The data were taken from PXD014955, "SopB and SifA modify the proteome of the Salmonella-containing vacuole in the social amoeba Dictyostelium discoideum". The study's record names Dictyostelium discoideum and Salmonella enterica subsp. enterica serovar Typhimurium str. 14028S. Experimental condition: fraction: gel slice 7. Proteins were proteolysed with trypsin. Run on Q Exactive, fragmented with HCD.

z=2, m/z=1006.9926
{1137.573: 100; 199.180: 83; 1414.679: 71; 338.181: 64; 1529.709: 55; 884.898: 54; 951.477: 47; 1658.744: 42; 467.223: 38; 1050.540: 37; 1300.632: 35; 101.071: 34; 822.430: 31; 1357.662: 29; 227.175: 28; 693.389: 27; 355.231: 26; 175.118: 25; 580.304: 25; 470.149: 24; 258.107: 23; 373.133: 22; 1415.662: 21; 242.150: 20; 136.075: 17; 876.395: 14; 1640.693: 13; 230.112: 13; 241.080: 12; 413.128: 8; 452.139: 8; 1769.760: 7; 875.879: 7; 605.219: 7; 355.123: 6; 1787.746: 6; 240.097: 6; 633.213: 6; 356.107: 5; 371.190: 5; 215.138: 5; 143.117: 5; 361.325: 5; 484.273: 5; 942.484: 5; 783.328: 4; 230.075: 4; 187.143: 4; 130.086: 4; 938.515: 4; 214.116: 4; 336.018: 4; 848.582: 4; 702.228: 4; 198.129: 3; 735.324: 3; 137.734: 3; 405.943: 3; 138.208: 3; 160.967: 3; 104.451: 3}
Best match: IIQEDGGYSVEELLEYR
Confidence: 99%
Chemical formula: C89H137N21O32
Monoisotopic mass: 2011.9739 Da
Bonds covered: 15 of 16
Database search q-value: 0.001
Protein: Guanine nucleotide-binding protein alpha-4 subunit (gpaD, P34042)
Protein's organism: Dictyostelium discoideum
Observed mass: 2011.971 Da
Order not fixed by the main ion series: none
Annotated peaks: y1 +R = 175.118 | y2 +Y = 338.181 | y3 +E = 467.223 | y4 +L = 580.304 | y5 +L = 693.389 | y6 +E = 822.430 | y7 +E = 951.477 | y8 +V = 1050.540 | y9 +S = 1137.573 | y10 +Y = 1300.632 | y11 +G = 1357.662 | y12 +G = 1414.679 | y13 +D = 1529.709 | y14 +E = 1658.744 | b2 +II = 227.175 | b3 +Q = 355.231 | b4 +E = 484.273 | b8 = 876.395 | y15-17 = 1769.760 | y15-18^2+ = 884.898 | b13-18 = 1415.662 | a2 = 199.180 | int DGG = 230.075 | int QE-28 = 230.112 | int QE-18 = 240.097 | int IQ = 242.150 | int QE = 258.107 | int QED-18 = 355.123 | int IQE = 371.190 | int QED = 373.133 | imm. Q = 101.071 | imm. Y = 136.075